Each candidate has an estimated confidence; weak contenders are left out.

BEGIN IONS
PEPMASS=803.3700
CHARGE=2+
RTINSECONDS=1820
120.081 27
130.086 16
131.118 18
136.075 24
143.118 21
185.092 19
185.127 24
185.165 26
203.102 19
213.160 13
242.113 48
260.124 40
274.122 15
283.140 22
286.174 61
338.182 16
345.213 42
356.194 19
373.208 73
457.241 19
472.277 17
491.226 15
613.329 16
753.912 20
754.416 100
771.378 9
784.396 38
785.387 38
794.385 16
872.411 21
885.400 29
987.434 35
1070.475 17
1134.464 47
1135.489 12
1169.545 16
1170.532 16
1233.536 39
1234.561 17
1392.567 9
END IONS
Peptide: TTGIVM(+15.99)DSGDGVTHTV - confident, 99%
Chemical formula: C65H108N18O27S
Monoisotopic mass: 1604.7352 Da
Matched intensity: 54%
Neutral mass: 1604.725 Da
Order taken from the database: G9-D10, G11-V12, H14-V16
Marked peaks: 356.194 y3, 457.241 y4, 613.329 y6, 785.387 y8, 872.411 y9, 987.434 y10, 1134.464 y11, 1233.536 y12, 203.102 b2, 260.124 b3, 373.208 b4, 472.277 b5, 338.182 y3-18, 1070.475 y11-64, 1169.545 y12-64, 185.092 b2-18, 242.113 b3-18, 345.213 a4, 771.378 precursor-64^2+, 185.165 int IV-28, 213.160 int IV

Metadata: The sample was prepared from Homo sapiens. Experimental condition: strain: RPE-1; material: cells; time: 8 h chase. Frag. method: HCD.